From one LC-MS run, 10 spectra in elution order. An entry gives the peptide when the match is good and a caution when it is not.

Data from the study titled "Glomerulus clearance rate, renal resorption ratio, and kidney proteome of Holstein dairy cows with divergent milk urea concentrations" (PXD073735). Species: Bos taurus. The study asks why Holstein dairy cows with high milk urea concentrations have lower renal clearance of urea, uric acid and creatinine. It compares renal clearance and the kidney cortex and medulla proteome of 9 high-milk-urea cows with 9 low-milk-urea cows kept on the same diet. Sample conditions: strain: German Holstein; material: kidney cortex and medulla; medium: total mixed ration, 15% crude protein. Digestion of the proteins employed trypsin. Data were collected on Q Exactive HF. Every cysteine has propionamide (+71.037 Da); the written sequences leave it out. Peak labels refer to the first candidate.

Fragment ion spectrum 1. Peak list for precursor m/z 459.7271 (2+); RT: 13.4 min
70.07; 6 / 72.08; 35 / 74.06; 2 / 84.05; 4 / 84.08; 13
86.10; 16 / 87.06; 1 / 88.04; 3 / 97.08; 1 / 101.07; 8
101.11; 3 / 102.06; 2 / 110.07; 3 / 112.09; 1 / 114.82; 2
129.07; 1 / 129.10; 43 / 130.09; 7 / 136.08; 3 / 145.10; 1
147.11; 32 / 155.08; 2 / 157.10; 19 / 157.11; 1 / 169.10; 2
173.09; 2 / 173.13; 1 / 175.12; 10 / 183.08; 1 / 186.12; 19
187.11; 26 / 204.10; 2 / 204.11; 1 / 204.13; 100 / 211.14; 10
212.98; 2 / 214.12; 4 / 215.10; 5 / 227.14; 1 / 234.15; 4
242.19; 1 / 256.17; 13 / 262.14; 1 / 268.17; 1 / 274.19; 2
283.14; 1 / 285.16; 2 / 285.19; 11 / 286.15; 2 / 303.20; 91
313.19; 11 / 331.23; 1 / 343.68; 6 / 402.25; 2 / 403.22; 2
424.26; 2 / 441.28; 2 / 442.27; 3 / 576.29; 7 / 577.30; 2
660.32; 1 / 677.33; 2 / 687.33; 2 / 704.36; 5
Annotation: no assignments
Likeliest peptide: no confident match
Measured neutral mass: 917.440 Da

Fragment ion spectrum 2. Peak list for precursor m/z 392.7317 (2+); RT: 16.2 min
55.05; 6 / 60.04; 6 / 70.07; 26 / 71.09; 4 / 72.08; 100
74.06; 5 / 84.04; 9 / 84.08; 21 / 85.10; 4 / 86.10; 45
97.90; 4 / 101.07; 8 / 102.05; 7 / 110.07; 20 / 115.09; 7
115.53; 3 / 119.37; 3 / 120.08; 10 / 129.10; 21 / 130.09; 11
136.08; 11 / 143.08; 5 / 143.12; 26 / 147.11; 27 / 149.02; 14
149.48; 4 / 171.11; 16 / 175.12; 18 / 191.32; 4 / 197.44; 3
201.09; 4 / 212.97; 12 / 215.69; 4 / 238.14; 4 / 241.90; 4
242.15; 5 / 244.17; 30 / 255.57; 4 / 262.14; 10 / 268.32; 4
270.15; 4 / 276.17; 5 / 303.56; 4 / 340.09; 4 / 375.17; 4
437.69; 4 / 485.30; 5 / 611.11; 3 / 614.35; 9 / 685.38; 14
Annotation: 147.11 y1 | 244.17 y2 | 485.30 y4 | 614.35 y5 | 685.38 y6 | 171.11 b2 | 129.10 y1-H2O | 130.09 y1-NH3 | 143.12 a2 | 201.09 int AE | 242.15 int LQ | 70.07 immonium P | 72.08 immonium V | 84.04 immonium E-H2O | 84.08 immonium K-NH3 | 86.10 immonium L/I | 101.07 immonium Q | 102.05 immonium E
Likeliest peptide: VAELQPK
Estimated confidence: 75%
Measured neutral mass: 783.449 Da

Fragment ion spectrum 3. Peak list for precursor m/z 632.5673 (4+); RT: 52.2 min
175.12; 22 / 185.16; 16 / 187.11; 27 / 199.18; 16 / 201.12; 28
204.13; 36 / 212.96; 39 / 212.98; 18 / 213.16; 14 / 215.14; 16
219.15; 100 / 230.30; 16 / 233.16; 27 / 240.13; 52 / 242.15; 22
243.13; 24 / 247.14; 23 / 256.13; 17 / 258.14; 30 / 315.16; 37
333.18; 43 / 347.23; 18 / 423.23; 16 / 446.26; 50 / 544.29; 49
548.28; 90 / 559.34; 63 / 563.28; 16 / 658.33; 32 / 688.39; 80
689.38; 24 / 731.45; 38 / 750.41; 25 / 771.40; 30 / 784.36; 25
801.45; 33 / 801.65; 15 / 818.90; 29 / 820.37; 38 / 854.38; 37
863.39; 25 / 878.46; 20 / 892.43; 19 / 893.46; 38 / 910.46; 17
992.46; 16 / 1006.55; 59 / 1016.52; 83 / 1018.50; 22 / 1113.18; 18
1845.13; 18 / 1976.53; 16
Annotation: no assignments
Likeliest peptide: not identified
Measured neutral mass: 2526.240 Da

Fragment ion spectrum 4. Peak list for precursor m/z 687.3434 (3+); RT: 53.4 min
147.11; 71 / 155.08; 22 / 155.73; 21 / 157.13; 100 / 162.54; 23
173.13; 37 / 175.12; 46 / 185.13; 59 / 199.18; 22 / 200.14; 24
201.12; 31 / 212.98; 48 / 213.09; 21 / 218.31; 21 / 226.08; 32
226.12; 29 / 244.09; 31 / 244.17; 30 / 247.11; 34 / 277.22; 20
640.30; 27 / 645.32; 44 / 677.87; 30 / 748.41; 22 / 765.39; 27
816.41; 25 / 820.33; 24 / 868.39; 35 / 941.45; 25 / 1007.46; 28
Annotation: no assignments
Likeliest peptide: no reliable match
Measured neutral mass: 2059.008 Da

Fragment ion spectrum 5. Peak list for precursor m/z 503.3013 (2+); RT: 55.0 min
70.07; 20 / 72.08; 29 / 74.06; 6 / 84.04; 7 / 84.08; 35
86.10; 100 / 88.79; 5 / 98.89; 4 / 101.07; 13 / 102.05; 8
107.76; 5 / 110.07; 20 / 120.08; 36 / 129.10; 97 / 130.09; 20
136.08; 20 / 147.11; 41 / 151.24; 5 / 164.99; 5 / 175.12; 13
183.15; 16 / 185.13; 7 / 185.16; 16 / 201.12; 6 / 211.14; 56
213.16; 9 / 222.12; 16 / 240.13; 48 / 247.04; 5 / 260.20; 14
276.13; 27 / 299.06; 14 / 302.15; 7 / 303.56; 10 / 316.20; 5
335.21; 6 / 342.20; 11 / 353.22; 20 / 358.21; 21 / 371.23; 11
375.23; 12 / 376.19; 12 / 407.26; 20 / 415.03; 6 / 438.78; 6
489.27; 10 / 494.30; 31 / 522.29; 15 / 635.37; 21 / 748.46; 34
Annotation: 147.11 y1 | 260.20 y2 | 407.26 y3 | 522.29 y4 | 635.37 y5 | 748.46 y6 | 438.78 y7²⁺ | 371.23 b3 | 129.10 y1-H2O | 130.09 y1-NH3 | 240.13 b2-H2O | 353.22 b3-H2O | 102.05 a1 | 494.30 parent-H2O²⁺ | 342.20 int LLD | 376.19 int LDF | 489.27 int LLDF | 84.04 immonium E-H2O | 84.08 immonium K-NH3 | 86.10 immonium L/I | 120.08 immonium F
Likeliest peptide: EKLLDFIK
Estimated confidence: 99%
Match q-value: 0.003 | Measured neutral mass: 1004.588 Da

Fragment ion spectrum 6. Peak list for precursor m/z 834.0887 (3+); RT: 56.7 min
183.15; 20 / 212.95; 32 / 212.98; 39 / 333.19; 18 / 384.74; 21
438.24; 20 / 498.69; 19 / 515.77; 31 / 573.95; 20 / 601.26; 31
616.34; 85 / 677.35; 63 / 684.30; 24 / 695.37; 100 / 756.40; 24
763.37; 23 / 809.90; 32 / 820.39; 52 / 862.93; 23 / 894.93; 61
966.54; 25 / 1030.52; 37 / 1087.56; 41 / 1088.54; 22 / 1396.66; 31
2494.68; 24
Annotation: no assignments
Likeliest peptide: no peptide assigned
Measured neutral mass: 2499.244 Da

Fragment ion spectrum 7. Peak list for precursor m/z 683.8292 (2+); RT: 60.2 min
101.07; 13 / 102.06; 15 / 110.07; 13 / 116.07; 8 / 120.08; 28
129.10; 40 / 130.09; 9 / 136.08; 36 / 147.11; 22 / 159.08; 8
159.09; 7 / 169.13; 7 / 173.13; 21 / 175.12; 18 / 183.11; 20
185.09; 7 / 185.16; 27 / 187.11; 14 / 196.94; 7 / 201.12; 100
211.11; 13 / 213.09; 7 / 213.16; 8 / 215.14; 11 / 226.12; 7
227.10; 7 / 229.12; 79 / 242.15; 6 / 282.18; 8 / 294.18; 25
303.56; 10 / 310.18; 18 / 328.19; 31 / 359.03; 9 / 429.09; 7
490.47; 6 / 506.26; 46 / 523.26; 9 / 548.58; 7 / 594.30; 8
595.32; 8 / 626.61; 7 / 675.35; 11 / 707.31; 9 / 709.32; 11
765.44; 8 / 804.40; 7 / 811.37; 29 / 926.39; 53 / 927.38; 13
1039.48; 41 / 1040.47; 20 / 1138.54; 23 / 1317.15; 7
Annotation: no assignments
Likeliest peptide: no peptide assigned
Measured neutral mass: 1365.644 Da

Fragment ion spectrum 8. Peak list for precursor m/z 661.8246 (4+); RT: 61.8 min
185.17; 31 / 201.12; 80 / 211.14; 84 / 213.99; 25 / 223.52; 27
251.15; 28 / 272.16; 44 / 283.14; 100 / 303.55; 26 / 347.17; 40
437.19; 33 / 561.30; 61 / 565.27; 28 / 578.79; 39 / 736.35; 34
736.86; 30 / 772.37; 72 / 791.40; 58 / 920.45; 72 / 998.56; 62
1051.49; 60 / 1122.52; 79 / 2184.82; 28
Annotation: no assignments
Likeliest peptide: not identified
Measured neutral mass: 2643.269 Da

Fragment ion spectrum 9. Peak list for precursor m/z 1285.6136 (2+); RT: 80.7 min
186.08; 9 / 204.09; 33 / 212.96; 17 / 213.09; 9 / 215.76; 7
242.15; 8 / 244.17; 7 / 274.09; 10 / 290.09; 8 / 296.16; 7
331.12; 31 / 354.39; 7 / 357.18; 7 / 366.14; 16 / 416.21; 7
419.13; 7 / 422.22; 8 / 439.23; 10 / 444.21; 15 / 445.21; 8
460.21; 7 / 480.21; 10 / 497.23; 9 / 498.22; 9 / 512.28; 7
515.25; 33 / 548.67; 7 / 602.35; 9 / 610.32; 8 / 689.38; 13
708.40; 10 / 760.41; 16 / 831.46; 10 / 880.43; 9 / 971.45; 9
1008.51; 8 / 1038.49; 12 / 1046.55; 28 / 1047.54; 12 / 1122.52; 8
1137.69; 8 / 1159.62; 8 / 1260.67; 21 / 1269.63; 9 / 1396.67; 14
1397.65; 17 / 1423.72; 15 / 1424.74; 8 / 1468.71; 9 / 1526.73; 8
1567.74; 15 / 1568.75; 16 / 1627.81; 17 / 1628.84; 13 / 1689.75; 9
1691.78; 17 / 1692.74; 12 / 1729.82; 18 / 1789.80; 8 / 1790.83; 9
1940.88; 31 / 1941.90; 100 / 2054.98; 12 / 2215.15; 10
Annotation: no assignments
Likeliest peptide: unidentified
Measured neutral mass: 2569.213 Da
Seems to contain ions of: SDQIALPDFNAGAMENWGLVTYR (2+, m/z 1284.61): 331.12 b3 | 439.23 y3 | 515.25 b5 | 708.40 y6 | 1396.67 y12

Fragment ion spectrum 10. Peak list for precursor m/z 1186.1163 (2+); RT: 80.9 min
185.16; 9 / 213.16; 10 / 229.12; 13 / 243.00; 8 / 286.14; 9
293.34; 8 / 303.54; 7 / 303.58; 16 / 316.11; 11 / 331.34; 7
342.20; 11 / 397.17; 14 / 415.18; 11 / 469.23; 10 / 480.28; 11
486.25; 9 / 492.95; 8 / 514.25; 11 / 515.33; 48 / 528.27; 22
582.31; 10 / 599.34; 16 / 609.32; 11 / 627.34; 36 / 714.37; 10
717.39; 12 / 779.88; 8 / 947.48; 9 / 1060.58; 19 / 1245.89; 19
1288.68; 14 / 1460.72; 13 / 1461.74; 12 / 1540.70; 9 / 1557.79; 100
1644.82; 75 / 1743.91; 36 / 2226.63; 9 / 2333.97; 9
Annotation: no assignments
Likeliest peptide: unidentified
Measured neutral mass: 2370.218 Da
Seems to contain ions of: LVEEGVVSPGDLDLVMSDGLGLR (2+, m/z 1185.62): 213.16 b2 | 342.20 b3 | 515.33 y5 | 528.27 b5 | 627.34 b6 | 717.39 y7 | 1060.58 y10 | 1557.79 y15 | 1644.82 y16